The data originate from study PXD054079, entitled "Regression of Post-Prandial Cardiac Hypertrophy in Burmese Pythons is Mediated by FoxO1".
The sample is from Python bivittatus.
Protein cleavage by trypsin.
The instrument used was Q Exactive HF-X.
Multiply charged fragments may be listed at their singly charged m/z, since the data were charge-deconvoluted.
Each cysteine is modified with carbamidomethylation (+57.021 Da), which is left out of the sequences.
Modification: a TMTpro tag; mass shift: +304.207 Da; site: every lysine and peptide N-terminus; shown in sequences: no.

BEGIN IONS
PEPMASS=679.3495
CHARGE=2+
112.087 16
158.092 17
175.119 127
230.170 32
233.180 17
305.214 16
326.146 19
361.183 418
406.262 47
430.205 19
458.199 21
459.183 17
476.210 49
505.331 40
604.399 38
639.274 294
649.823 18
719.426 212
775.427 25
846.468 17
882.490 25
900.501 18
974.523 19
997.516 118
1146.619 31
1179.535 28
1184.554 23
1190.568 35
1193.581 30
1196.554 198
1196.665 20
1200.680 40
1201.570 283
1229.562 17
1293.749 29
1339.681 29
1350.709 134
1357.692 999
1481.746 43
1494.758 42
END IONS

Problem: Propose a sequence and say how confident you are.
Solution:
* TVVDYN[+0.9840]GER	0.99

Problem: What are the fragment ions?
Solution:
1357.692: prec
361.183: y3
639.274: y5
719.426: b4
175.119: y1
997.516: b6
476.210: y4
406.262: b1
505.331: b2
604.399: b3
882.490: b5
458.199: y4-H2O
158.092: y1-NH3
459.183: y4-NH3
112.087: imm R-NH3
305.214: intact tag

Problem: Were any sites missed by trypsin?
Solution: It has none.

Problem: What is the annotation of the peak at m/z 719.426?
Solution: The ion at m/z 719.426 is b4, corresponding to the first 4 residues (TVVD), charge 1+.

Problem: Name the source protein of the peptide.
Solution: Protein disulfide-isomerase (P4HB, A0A9F2R4S6), residues 458 to 466.

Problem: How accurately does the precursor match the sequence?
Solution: Taking 679.3496 as the calculated m/z, the error equals -0.1 ppm.